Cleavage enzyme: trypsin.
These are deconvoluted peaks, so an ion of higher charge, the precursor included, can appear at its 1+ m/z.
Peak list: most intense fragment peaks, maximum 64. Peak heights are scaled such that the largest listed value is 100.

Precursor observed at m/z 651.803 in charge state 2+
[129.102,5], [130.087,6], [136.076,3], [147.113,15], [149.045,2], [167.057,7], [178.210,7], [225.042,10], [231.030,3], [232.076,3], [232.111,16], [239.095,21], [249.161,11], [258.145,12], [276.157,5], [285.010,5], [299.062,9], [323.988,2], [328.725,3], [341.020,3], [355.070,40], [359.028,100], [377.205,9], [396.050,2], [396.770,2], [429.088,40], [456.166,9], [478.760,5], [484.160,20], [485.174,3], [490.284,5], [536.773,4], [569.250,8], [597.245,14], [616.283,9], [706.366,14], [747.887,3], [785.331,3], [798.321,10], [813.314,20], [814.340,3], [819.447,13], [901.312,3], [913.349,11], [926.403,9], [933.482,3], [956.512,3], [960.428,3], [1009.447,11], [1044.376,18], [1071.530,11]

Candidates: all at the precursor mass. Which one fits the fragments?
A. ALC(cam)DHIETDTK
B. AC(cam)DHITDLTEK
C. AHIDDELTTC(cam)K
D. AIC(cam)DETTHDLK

B, sequence AC(cam)DHITDLTEK.

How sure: 0.99
Assigned peaks:
b4	484.160
b7	813.314
y1	147.113
y6	706.366
b5	597.245
y7	819.447
y2-H2O	258.145
b9-H2O	1009.447
y9	1071.530
y10^2	616.283
a4	456.166
y3	377.205
b8	926.403
a5	569.250
y1-NH3	130.087
y2	276.157
y1-H2O	129.102
y8^2	478.760
y4	490.284
y8	956.512
b2	232.076